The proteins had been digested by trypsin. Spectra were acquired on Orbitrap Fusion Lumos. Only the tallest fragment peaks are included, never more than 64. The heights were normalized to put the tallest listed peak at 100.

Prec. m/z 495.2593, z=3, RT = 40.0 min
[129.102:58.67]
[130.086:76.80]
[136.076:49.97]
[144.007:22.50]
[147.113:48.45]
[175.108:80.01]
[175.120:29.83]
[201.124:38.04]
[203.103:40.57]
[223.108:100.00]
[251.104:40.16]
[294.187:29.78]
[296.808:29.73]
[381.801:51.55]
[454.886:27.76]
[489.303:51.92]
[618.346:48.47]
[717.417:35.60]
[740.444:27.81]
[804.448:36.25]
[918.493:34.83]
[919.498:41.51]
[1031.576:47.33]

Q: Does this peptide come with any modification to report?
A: No, there is none to report.

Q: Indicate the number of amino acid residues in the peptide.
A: It has 13 residues.

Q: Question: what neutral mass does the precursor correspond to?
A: The neutral mass is 1482.756 Da, from (m/z − 1.00728) × 3.

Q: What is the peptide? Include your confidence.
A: TTSYINSVEDVKK - very high, 99%

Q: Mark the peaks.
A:
y1: 147.11
y4: 489.30
y5: 618.35
y6: 717.42
y7: 804.45
y8: 918.49
y9: 1031.58
b2: 203.10
y1-H2O: 129.10
y1-NH3: 130.09
a2: 175.11
SY-CO internal: 223.11
SY internal: 251.10
immonium Y: 136.08

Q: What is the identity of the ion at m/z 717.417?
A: The annotation at m/z 717.417 is y6, which stands for the last 6 residues (VEDVKK), charge 1+.

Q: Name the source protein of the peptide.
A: Uncharacterized protein (PBANKA_0719700, A0A509AIV3), residues 609 to 621.

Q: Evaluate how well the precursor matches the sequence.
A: We calculate m/z 495.2595, so the error is -0.3 ppm.

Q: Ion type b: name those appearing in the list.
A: b2.